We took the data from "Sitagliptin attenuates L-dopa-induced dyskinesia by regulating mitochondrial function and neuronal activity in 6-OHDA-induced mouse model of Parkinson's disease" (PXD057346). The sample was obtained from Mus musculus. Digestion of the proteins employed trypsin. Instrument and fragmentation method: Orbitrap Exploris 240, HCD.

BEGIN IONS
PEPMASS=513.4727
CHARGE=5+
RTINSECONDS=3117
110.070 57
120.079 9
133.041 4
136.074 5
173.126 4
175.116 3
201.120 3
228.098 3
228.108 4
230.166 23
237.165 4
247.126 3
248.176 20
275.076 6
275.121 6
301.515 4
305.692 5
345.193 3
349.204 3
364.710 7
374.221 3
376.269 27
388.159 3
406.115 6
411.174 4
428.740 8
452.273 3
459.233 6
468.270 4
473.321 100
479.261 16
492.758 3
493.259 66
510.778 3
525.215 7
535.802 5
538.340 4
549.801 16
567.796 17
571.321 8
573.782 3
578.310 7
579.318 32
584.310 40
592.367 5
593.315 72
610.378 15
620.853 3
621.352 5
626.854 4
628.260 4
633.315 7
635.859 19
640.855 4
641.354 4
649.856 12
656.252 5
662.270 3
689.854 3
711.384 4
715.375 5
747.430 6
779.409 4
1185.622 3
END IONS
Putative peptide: (+229.16)-DNIRQEISIMNC(+57.02)LHHPK(+229.16)
Certainty: 0.99
Calculated monoisotopic mass: 2562.3565 Da; Mass error: -11.4 ppm; Share of listed intensity explained: 76%; Backbone bonds with an ion: 14 of 16; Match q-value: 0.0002; Protein: Myosin light chain kinase, smooth muscle (Mylk, Q6PDN3); Protein positions: 1526-1542; Neutral mass: 2562.327 Da; Stretches of unproven order: I3-R4, C12-L13
Matched peaks:
y2	473.321
b8^2+	593.315
b6^2+	493.259
imm. H	110.070
b8-18^2+	584.310
y1	376.269
tag ion	230.166
y7^2+	567.796
b7^2+	549.801
y3	610.378
b9^2+	649.856
b5^2+	428.740
y8^2+	633.315
b4^2+	364.710
NC(+57.02)LH internal	525.215
MNC(+57.02) internal	406.115
b2	459.233
NC(+57.02) internal	275.076
HH internal	275.121
y4	747.430
y3-18	592.367
y3^2+	305.692
b10^2+	715.375
b9-18^2+ M+1	641.354
C(+57.02)LH internal	411.174
b4-17	711.384
y2^2+	237.165
IS-28 internal	173.126
imm. C(cam)	133.041
b9-18^2+	640.855
IS internal	201.120
HH-28 internal	247.126
y9^2+	689.854
b8	1185.622
y4^2+	374.221
y6^2+	510.778
NC(+57.02)L internal	388.159
b1	345.193